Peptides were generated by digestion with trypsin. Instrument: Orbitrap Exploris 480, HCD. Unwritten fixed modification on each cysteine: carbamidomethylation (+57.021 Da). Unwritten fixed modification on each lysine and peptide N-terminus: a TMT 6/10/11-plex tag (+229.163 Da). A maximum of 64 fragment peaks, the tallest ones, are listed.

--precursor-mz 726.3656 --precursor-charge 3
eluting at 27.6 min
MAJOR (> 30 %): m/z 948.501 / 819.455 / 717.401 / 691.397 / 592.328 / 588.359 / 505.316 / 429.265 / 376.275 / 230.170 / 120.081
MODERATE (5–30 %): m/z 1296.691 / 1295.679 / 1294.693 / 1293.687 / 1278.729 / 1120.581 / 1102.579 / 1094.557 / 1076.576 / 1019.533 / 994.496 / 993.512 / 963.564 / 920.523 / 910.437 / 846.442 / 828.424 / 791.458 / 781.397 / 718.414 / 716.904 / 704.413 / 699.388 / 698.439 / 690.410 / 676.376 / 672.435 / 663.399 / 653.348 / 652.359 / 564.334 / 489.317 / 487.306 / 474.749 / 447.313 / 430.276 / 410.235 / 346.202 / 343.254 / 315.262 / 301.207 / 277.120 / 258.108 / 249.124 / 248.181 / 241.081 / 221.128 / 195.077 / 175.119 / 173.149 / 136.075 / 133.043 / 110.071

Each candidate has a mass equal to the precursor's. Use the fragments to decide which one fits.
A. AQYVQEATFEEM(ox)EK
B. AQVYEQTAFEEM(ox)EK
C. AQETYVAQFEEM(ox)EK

Answer: A

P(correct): 99%
Labelled peaks:
| m/z | ion |
|---|---|
| 120.081 | imm F |
| 136.075 | imm Y |
| 221.128 | int TF-CO |
| 230.170 | cleaved tag |
| 249.124 | int TF |
| 258.108 | int QE |
| 277.120 | int FE |
| 301.207 | b1+ |
| 376.275 | y1+ |
| 429.265 | b2+ |
| 487.306 | y2-H2O+ |
| 505.316 | y2+ |
| 564.334 | a3+ |
| 588.359 | y3-CH4SO+ |
| 592.328 | b3+ |
| 652.359 | y3+ |
| 663.399 | a4+ |
| 691.397 | b4+ |
| 717.401 | y4-CH4SO+ |
| 781.397 | y4+ |
| 791.458 | a5+ |
| 819.455 | b5+ |
| 846.442 | y5-CH4SO+ |
| 910.437 | y5+ |
| 948.501 | b6+ |
| 993.512 | y6-CH4SO+ |
| 1019.533 | b7+ |
| 1094.557 | y7-CH4SO+ |
| 1102.579 | b8-H2O+ |
| 1120.581 | b8+ |